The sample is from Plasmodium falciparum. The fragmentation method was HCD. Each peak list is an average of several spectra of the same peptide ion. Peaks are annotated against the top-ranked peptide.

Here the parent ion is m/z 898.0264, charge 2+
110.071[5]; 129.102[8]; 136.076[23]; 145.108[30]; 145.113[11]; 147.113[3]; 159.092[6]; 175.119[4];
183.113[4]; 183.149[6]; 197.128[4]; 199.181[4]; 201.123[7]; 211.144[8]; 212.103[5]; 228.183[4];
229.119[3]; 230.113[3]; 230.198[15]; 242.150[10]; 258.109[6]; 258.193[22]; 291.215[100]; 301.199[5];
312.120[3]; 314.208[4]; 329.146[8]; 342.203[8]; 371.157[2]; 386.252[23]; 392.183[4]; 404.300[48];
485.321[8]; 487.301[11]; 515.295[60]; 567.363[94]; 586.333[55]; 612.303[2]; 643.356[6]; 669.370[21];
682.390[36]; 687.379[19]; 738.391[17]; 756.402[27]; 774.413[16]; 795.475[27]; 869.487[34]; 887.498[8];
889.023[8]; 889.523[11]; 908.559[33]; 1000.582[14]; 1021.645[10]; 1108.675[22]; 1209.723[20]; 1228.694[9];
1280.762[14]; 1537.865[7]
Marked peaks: y1 = 291.22, y2 = 404.30, y3 = 567.36, y4 = 682.39, y5 = 795.48, y6 = 908.56, y7 = 1021.65, y8 = 1108.68, y9 = 1209.72, y10 = 1280.76, y12 = 1537.87, b1 = 258.19, b2 = 386.25, b3 = 515.30, b4 = 586.33, b5 = 687.38, b6 = 774.41, b7 = 887.50, b8 = 1000.58, b10 = 1228.69, b5-H2O = 669.37, b6-H2O = 756.40, b7-H2O = 869.49, a1 = 230.20, a3 = 487.30, prec-H2O²⁺ = 889.02, prec-NH3²⁺ = 889.52, int SI-H2O = 183.11, int SI = 201.12, int LD = 229.12, int QE-CO = 230.11, int QE = 258.11, int SIL = 314.21, int QEA = 329.15, int LLD = 342.20, int LDY = 392.18, immonium Y = 136.08, tag ion = 145.11
Putative peptide: [iTRAQ4plex]-LQEATSILLDYLK[iTRAQ4plex]
Estimated confidence: very high
Calculated mass: 1794.0382 Da | Intensity explained: 88% | Residues the ladder does not order: none